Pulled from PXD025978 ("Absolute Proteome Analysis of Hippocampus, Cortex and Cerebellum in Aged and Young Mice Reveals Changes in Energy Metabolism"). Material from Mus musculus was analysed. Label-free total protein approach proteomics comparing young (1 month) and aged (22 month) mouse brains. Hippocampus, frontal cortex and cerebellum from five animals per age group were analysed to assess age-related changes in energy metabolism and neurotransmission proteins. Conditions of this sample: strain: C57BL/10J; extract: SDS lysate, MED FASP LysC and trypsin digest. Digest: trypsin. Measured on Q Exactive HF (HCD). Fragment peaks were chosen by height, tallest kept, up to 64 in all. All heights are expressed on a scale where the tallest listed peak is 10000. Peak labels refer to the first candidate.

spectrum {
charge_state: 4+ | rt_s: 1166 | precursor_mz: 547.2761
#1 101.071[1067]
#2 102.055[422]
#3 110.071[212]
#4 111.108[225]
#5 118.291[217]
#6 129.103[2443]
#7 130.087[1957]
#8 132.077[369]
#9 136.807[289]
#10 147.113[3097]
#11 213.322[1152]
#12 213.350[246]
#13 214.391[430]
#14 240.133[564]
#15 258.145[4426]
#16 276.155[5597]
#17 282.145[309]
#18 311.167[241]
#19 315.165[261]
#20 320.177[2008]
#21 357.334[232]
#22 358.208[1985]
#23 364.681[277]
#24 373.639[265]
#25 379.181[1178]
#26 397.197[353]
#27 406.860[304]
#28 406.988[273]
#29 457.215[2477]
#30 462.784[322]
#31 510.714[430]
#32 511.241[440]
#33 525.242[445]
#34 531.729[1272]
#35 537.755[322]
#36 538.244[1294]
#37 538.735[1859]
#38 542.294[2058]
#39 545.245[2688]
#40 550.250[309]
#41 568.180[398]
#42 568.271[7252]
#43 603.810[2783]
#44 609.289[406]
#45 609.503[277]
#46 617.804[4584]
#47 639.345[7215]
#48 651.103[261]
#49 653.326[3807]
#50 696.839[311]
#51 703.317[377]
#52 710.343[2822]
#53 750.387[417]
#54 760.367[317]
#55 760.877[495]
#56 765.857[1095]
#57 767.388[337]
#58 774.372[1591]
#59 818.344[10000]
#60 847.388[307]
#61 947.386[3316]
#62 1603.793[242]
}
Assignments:
| m/z | ion |
|---|---|
| 147.113 | y1 |
| 358.208 | y4 |
| 542.294 | y6 |
| 639.345 | y7 |
| 320.177 | y7++ |
| 457.215 | b4 |
| 568.271 | b10++ |
| 379.181 | b10+++ |
| 617.804 | b11++ |
| 653.326 | b12++ |
| 710.343 | b13++ |
| 774.372 | b14++ |
| 129.103 | y1-H2O |
| 130.087 | y1-NH3 |
| 311.167 | y7-H2O++ |
| 609.289 | b11-NH3++ |
| 765.857 | b14-NH3++ |
| 282.145 | int(PPS) |
| 101.071 | imm(Q) |
| 110.071 | imm(H) |
Match: NRADHRSSPNVANQPPSPGGK 0.99
Precursor error: +0.7 ppm; Share of listed intensity explained: 51%; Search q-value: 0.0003; From protein: Afadin (Afdn, Q9QZQ1); Location: 1166-1186; Organism: Mus musculus